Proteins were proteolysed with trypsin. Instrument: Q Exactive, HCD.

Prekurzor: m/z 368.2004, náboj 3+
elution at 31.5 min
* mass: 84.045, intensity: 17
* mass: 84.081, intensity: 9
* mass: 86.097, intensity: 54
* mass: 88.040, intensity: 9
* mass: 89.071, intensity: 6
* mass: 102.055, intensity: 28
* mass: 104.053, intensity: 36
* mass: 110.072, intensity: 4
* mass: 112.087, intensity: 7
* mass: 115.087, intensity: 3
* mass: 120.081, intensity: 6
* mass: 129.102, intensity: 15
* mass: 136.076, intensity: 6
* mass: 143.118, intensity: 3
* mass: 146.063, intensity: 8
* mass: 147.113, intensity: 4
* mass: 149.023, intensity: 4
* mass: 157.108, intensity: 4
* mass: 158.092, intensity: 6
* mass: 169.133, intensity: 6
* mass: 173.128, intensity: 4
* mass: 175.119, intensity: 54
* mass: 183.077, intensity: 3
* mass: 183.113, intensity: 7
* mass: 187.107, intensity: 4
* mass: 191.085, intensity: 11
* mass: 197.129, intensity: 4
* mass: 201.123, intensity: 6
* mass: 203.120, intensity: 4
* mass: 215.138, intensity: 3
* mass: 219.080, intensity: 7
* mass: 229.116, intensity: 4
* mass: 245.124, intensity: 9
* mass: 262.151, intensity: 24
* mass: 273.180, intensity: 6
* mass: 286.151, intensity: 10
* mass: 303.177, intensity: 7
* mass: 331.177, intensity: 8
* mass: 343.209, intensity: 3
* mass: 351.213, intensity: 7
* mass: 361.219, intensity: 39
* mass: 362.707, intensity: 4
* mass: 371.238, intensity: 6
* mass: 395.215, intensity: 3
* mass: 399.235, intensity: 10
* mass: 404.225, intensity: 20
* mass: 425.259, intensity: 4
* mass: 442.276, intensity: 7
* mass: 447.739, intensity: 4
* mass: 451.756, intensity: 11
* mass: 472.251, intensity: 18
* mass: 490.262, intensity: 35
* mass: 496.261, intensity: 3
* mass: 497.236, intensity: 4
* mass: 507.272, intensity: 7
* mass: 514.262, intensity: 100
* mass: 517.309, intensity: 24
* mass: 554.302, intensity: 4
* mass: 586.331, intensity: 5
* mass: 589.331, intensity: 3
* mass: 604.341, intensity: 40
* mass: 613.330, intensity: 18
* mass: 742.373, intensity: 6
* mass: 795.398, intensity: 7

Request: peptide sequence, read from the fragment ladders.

For the precursor at m/z 368.2004 in charge state 3+, the neutral mass is 1101.579 Da.

We read the y series from the C-terminus, starting from water plus a proton (19.018):
y1 175.119: +156.101 = R
y2 262.151: +87.032 = S
y3 361.219: +99.068 = V
y4 490.262: +129.043 = E
y5 589.331: +99.069 = V
From: last y ion; to: whole peptide (MH+); difference: 513.26 = an open gap

b ions read from the N-terminal end; the starting point is a proton (1.007):
b2 286.151: +285.144 = a gap, perhaps E + R, or V + W
b3 399.235: +113.084 = L/I
b4 514.262: +115.027 = D
b5 613.330: +99.068 = V
b6 742.373: +129.043 = E
(MH+ - H2O) less the final b ion: 342.20 = an open gap

The steps fix {285.144}LDVEVSR, where a mass stands for residues that they leave open. Any L could be I.

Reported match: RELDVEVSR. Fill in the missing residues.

Gap 285.144 -> RE (285.144)
The whole peptide comes to 1101.578 Da, against 1101.579 measured.

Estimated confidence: high, 99%
Matched peaks:
514.26  b4
86.10  Imm-L/I
175.12  y1
361.22  y3
490.26  y4
102.06  Imm-E
262.15  y2
613.33  b5
472.25  y4-H2O
84.05  Imm-E-H2O
286.15  b2
399.24  b3
245.12  y2-NH3
88.04  Imm-D
112.09  Imm-R-NH3
201.12  internal-LD-CO
742.37  b6
158.09  y1-NH3
371.24  a3
187.11  internal-VS
497.24  b4-NH3
157.11  y1-H2O
229.12  internal-LD
589.33  y5
343.21  y3-H2O